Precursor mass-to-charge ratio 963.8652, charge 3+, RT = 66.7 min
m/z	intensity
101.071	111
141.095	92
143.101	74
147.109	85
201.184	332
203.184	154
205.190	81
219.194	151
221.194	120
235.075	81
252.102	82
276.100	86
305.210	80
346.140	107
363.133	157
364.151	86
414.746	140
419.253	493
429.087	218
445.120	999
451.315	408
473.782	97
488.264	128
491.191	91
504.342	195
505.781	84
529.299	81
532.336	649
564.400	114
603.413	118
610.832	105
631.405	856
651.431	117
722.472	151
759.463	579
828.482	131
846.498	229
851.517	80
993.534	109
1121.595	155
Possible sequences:
  (itraq8)-NLVQSM(ox)QVLSGVFTDVEASLK(itraq8) | 99%
Formula: C113[13C]14H213N31[15N]2O40S; Calculated mass: 2888.5779 Da; Explained intensity: 63%; Backbone bonds with an ion: 12 of 20; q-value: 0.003; Precursor neutral mass: 2888.574 Da; Order not fixed by the main ion series: V8-V16
Marked peaks:
101.071	111	Q immonium
141.095	92	unassigned
143.101	74	unassigned
147.109	85	unassigned
201.184	332	unassigned
203.184	154	unassigned
205.190	81	unassigned
219.194	151	unassigned
221.194	120	unassigned
235.075	81	int. SM(ox)
252.102	82	unassigned
276.100	86	int. M(ox)Q
305.210	80	cleaved tag
346.140	107	int. FTD-H2O
363.133	157	int. QSM(ox)
364.151	86	int. FTD
414.746	140	unassigned
419.253	493	b1
429.087	218	unassigned
445.120	999	unassigned
451.315	408	y1
473.782	97	unassigned
488.264	128	unassigned
491.191	91	int. QSM(ox)Q
504.342	195	a2
505.781	84	unassigned
529.299	81	unassigned
532.336	649	b2
564.400	114	y2
603.413	118	a3
610.832	105	unassigned
631.405	856	b3
651.431	117	y3
722.472	151	y4
759.463	579	b4
828.482	131	b5-H2O
846.498	229	b5
851.517	80	y5
993.534	109	b6
1121.595	155	b7

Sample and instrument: The sample originates from Rattus rattus. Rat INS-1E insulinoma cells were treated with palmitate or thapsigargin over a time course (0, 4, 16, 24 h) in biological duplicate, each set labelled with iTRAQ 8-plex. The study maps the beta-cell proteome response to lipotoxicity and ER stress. Experimental condition: material: INS-1E insulinoma cells; strain: INS-1E. Digestion: trypsin. Fragmentation was carried out by HCD, with LTQ Orbitrap Velos as the instrument.